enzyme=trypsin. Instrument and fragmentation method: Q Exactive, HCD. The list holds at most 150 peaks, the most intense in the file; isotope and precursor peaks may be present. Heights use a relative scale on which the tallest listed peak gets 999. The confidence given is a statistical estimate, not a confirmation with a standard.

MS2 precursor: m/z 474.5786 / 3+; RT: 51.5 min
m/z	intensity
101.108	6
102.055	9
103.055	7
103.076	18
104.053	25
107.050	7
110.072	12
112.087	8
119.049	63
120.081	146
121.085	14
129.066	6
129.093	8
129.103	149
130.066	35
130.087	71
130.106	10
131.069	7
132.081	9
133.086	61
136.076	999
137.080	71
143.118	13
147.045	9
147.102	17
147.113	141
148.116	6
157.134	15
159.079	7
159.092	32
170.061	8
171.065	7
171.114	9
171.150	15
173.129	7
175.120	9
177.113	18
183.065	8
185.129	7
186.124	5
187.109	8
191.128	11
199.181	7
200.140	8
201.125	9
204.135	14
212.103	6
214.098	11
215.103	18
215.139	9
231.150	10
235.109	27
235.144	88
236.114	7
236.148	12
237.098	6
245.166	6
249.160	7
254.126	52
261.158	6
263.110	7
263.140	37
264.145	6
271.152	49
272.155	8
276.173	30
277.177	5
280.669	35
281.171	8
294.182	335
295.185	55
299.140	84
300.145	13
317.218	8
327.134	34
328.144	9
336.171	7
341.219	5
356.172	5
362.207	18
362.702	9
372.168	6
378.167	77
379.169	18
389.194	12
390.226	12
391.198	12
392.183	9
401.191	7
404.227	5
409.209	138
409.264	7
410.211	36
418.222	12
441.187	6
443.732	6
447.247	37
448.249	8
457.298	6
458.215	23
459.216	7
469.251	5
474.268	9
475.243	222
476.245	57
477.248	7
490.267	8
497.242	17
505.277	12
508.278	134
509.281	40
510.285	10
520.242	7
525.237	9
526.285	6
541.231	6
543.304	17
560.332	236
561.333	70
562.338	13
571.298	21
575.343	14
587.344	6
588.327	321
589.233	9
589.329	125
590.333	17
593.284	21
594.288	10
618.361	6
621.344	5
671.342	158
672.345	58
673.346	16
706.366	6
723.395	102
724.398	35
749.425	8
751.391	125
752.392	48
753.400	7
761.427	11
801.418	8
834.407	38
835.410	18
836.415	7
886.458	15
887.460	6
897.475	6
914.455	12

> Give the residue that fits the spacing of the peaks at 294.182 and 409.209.
The spacing of 115.027 matches aspartate (D), whose residue mass is 115.027.

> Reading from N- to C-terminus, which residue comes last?
K, lysine.

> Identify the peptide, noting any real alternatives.
NRFGLYYVDFK - very high, 99%

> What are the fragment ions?
147.113 y(1); 294.182 y(2); 409.209 y(3); 508.278 y(4); 671.342 y(5); 336.171 y(5)++; 834.407 y(6); 271.152 b(2); 418.222 b(3); 588.327 b(5); 751.391 b(6); 914.455 b(7); 129.103 y(1)-H2O; 130.087 y(1)-NH3; 276.173 y(2)-H2O; 391.198 y(3)-H2O; 392.183 y(3)-NH3; 490.267 y(4)-H2O; 254.126 b(2)-NH3; 401.191 b(3)-NH3; 458.215 b(4)-NH3; 571.298 b(5)-NH3; 390.226 a(3); 560.332 a(5); 723.395 a(6); 886.458 a(7); 143.118 int(GL-CO); 171.114 int(GL); 187.109 int(VD-CO); 215.103 int(VD); 235.144 int(YV-CO); 263.140 int(YV); 299.140 int(YY-CO); 327.134 int(YY); 378.167 int(YVD); 497.242 int(GLYY); 525.237 int(YVDF); 541.231 int(YYVD); 101.108 imm K; 112.087 imm R-NH3; 120.081 imm F; 136.076 imm Y; 121.085 imm F isotope; 130.106 y(1)-H2O isotope; 137.080 imm Y isotope; 148.116 y(1) isotope; 236.148 int(YV-CO) isotope; 264.145 int(YV) isotope; 272.155 b(2) isotope; 277.177 y(2)-H2O isotope; 295.185 y(2) isotope; 300.145 int(YY-CO) isotope; 379.169 int(YVD) isotope; 410.211 y(3) isotope; 459.216 b(4)-NH3 isotope; 509.281 y(4) isotope; 510.285 y(4) 2nd isotope; 561.333 a(5) isotope; 562.338 a(5) 2nd isotope; 589.329 b(5) isotope; 590.333 b(5) 2nd isotope; 672.345 y(5) isotope; 673.346 y(5) 2nd isotope; 724.398 a(6) isotope; 752.392 b(6) isotope; 753.400 b(6) 2nd isotope; 835.410 y(6) isotope; 836.415 y(6) 2nd isotope; 887.460 a(7) isotope

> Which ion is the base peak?
m/z: 136.076 | Ion: imm Y | Description: the immonium ion of tyrosine

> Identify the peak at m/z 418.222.
It is b(3) at m/z 418.222: the first 3 residues (NRF), charge 1+.

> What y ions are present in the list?
y1, y2, y3, y4, y5 and y6.

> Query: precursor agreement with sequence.
Expected m/z 474.5786; deviation 0.0 ppm.